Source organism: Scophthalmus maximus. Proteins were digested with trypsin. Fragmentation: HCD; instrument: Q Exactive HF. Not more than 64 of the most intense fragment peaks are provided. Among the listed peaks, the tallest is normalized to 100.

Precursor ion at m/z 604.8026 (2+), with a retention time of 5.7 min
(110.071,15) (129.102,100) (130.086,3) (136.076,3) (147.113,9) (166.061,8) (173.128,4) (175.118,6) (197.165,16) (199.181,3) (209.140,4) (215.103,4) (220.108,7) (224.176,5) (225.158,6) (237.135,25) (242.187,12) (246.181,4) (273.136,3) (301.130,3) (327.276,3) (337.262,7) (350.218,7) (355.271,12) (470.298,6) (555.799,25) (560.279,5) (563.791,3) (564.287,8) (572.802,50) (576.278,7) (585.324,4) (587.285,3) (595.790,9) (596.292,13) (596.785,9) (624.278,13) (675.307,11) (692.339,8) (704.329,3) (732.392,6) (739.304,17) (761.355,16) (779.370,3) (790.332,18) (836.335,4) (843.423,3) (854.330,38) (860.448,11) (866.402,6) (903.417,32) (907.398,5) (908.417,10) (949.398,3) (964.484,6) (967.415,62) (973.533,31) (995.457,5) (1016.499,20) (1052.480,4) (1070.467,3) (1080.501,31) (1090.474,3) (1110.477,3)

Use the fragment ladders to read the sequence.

The precursor at m/z 604.8026, charge 2+, has a neutral mass of 1207.591 Da.

y series, read from the C-terminus, starting from water plus a proton (19.018):
y1 175.118: +156.100 = R
y 624.278: +449.160 = residues not identified by this step
y 739.304: +115.026 = D
y 854.330: +115.026 = D
y 967.415: +113.085 = L/I
y 1080.501: +113.086 = L/I
What remains between the final y ion and the whole peptide (MH+)? 128.10 = K

Start at 1.007 (a proton) and follow the b series from the N-terminus:
b2 242.187: +241.180 = a mass that would fit K + L/I
b3 355.271: +113.084 = L/I
b4 470.298: +115.027 = D
b5 585.324: +115.026 = D

What the steps support is KLLDD<gap 449.160>R; they leave the rest open. L = Leu or Ile.

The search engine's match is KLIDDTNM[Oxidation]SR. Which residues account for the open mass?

The gap of 449.160 is TNM[Oxidation]S, calculated 449.158.
Calculated mass 1207.587 Da; observed 1207.591 Da.

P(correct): 99%
Interpreted peaks: y1 (175.118), b2-H2O (224.176), b2-NH3 (225.158), b2 (242.187), a3 (327.276), b3-H2O (337.262), b3 (355.271), b4 (470.298), y5-CH4SO (560.279), precursor-CH4SO 2+ (572.802), b5 (585.324), precursor-H2O 2+ (595.790), precursor-NH3 2+ (596.292), y5 (624.278), y6-CH4SO (675.307), y6 (739.304), y7-CH4SO (790.332), y7 (854.330), y8-CH4SO (903.417), y8-H2O (949.398), y8 (967.415), y9-CH4SO (1016.499), y9 (1080.501)
Further peaks fit a co-eluting peptide: VHLQTQQEVK/2 at m/z 605.33, with y1 (147.113), b2 (237.135), y2 (246.181), b3 (350.218), y6 (732.392), y7 (860.448), b8 (964.484), y8 (973.533)